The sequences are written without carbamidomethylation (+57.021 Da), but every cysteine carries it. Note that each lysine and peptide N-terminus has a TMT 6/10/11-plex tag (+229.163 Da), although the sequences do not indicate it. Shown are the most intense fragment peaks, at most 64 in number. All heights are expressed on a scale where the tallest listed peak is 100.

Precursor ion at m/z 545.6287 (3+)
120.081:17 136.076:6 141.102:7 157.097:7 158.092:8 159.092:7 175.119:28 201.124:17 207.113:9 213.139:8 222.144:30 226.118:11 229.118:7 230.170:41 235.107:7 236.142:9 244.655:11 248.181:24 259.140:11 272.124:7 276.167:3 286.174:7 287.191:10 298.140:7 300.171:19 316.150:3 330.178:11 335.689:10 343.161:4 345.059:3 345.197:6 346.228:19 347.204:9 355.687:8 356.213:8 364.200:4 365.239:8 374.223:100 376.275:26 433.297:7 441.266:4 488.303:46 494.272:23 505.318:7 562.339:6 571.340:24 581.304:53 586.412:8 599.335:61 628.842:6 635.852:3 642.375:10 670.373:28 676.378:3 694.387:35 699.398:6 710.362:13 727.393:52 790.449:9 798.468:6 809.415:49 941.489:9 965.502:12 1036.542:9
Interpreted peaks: 175.12 [y1 +R], 276.17 [y2 +T], 347.20 [y3 +A], 494.27 [y4 +F], 581.30 [y5 +S], 694.39 [y6 +L], 809.42 [y7 +D], 965.50 [y9 +GV], 1036.54 [y10 +A], 287.19 [b1 +G], 374.22 [b2 +S], 599.34 [b4 +PQ], 670.37 [b5 +A], 727.39 [b6 +G], 941.49 [b8 +VD], 158.09 [y1-NH3], 259.14 [y2-NH3], 330.18 [y3-NH3], 676.38 [y6-H2O], 356.21 [b2-H2O], 710.36 [b6-NH3], 346.23 [a2], 571.34 [a4], 642.38 [a5], 699.40 [a6], 157.10 [internal-GV], 201.12 [internal-LS], 207.11 [internal-SF-CO], 226.12 [internal-PQ], 229.12 [internal-DL], 235.11 [internal-SF], 272.12 [internal-GVD], 298.14 [internal-DLS-H2O], 316.15 [internal-DLS], 343.16 [internal-AGVD], 120.08 [imm. F], 230.17 [tag ion]
Best match: GSPQAGVDLSFATR (confident, 99%)
Modifications: only the fixed ones
Theoretical neutral mass: 1633.8627 Da
Cleavages seen: 12 of 13
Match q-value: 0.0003
From protein: Beta-1-syntrophin (SNTB1, Q13884)
Measured neutral mass: 1633.864 Da

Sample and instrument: The analysed material came from Homo sapiens. Digestion enzyme: trypsin. Fragmentation was carried out by HCD, with Q Exactive as the instrument.